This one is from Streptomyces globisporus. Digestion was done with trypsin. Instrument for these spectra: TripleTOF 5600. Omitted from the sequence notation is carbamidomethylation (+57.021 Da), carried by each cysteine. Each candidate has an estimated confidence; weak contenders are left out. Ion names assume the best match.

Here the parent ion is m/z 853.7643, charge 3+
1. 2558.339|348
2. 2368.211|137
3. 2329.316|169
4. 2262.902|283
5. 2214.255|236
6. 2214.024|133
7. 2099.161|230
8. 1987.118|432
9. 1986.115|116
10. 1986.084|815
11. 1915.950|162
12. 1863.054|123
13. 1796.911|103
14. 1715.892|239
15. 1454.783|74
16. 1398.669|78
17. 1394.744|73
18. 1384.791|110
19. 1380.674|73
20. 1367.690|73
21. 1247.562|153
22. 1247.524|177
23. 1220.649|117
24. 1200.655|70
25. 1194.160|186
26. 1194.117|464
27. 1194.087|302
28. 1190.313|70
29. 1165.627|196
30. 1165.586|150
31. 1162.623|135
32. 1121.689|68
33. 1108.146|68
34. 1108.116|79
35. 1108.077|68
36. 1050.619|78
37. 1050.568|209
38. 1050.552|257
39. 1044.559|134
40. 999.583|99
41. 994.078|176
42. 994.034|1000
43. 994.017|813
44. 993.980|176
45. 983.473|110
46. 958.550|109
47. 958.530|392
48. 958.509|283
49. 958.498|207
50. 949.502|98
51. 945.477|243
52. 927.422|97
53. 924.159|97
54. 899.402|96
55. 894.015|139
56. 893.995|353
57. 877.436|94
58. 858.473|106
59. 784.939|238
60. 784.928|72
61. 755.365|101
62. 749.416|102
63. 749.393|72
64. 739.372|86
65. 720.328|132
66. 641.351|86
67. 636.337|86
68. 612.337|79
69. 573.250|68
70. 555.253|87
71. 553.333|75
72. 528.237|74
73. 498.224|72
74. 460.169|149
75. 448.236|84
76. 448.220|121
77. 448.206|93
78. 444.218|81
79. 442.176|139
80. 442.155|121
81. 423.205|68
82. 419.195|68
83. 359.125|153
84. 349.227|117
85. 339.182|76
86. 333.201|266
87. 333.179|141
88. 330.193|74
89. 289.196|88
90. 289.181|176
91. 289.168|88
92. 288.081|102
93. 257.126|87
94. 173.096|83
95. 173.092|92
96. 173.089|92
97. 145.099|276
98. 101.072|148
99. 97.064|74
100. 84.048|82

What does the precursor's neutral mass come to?
2558.271 Da; that is (m/z − 1.00728) times 3.

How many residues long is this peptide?
Number of residues: 24.

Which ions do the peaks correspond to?
448.220 (y4) | 636.337 (y11²⁺) | 749.416 (y13²⁺ +LL) | 784.928 (y14²⁺ +A) | 1715.892 (y15 +F) | 858.473 (y15²⁺) | 893.995 (y16²⁺ +A) | 958.509 (y17²⁺ +E) | 994.017 (y18²⁺ +A) | 1050.568 (y19²⁺ +I) | 1108.077 (y20²⁺ +D) | 1165.586 (y21²⁺ +D) | 1194.117 (y22²⁺ +G) | 173.092 (b2 +TA) | 460.169 (b5 +GDD) | 573.250 (b6 +I) | 927.422 (y8-H2O) | 1367.690 (y12-NH3) | 949.502 (y17-H2O²⁺) | 442.155 (b5-H2O) | 145.099 (a2) | 288.081 (internal GDD) | 419.195 (internal AEAF)

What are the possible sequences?
TAGDDIAEAFALLGIRPVWDDASR
Confidence: 0.99

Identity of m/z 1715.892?
The signal at m/z 1715.892 corresponds to y15, namely the last 15 residues (FALLGIRPVWDDASR), charge 1+.